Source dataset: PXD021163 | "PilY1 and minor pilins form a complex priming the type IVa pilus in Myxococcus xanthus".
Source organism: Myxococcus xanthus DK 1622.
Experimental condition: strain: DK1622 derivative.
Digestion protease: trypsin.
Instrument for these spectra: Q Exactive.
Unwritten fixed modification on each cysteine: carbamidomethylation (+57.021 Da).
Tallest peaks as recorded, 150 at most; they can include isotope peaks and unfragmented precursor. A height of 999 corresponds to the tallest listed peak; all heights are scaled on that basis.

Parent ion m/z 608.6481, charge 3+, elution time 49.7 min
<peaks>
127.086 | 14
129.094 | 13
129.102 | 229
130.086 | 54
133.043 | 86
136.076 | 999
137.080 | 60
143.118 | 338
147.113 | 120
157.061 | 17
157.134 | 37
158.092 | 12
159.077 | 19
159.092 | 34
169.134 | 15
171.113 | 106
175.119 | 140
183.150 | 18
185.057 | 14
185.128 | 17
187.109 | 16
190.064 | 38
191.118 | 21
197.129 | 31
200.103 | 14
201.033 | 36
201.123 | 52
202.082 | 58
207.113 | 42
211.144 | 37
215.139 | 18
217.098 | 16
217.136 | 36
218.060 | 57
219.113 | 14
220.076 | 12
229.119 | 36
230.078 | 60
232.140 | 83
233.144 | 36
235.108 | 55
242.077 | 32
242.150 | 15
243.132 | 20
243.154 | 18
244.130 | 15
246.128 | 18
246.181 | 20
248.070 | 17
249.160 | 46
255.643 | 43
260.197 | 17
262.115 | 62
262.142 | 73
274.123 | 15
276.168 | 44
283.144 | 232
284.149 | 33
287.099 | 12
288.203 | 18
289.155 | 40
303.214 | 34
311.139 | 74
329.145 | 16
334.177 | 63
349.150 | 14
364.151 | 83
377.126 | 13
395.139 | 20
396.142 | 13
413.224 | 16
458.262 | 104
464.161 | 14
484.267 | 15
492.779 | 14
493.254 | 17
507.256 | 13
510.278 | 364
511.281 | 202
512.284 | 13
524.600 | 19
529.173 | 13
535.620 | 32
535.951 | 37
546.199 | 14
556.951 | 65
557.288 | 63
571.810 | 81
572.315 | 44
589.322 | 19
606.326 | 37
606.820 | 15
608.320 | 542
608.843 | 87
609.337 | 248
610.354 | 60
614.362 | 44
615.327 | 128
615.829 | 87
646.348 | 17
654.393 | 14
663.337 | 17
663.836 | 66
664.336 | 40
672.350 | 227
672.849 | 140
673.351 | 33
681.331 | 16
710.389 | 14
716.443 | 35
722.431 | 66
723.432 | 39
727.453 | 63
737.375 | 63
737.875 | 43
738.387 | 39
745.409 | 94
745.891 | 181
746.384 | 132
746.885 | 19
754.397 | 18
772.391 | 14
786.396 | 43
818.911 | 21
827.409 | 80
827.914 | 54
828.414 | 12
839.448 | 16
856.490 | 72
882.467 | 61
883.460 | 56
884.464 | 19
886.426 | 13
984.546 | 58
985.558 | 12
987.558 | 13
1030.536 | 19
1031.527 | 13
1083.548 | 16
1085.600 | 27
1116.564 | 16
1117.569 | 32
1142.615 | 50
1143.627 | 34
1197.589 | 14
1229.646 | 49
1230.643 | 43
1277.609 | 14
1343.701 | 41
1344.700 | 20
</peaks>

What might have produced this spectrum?
1. GLYFNSGTQELRPVDK [0.99]

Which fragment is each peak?
147.113 y1, 262.142 y2, 458.262 y4, 614.362 y5, 727.453 y6, 856.490 y7, 984.546 y8, 492.779 y8^2, 1085.600 y9, 1142.615 y10, 571.810 y10^2, 1229.646 y11, 615.327 y11^2, 1343.701 y12, 672.350 y12^2, 745.891 y13^2, 827.409 y14^2, 171.113 b2, 334.177 b3, 129.102 y1-18, 130.086 y1-17, 244.130 y2-18, 484.267 y8-17^2, 606.326 y11-18^2, 663.337 y12-18^2, 663.836 y12-17^2, 737.375 y13-17^2, 818.911 y14-17^2, 143.118 a2, 159.077 int. GT, 169.134 int. PV-28, 197.129 int. PV, 202.082 int. NS, 215.139 int. EL-28, 243.132 int. EL, 283.144 int. YF-28, 311.139 int. YF, 349.150 int. FNS, 136.076 immonium Y, 137.080 immonium Y 13C, 284.149 int. YF-28 13C, 572.315 y10^2 13C, 615.829 y11^2 13C, 664.336 y12-17^2 13C, 672.849 y12^2 13C, 673.351 y12^2 13C2, 737.875 y13-17^2 13C, 827.914 y14^2 13C, 828.414 y14^2 13C2, 985.558 y8 13C, 1143.627 y10 13C, 1230.643 y11 13C, 1344.700 y12 13C

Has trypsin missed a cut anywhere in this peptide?
No, none.

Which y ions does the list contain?
y1, y2, y4, y5, y6, y7, y8, y9, y10, y11, y12, y13 and y14.

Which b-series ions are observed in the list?
b2 and b3.

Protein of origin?
Type VI secretion protein IcmF (MXAN_4804, Q1D308), residues 353 to 368.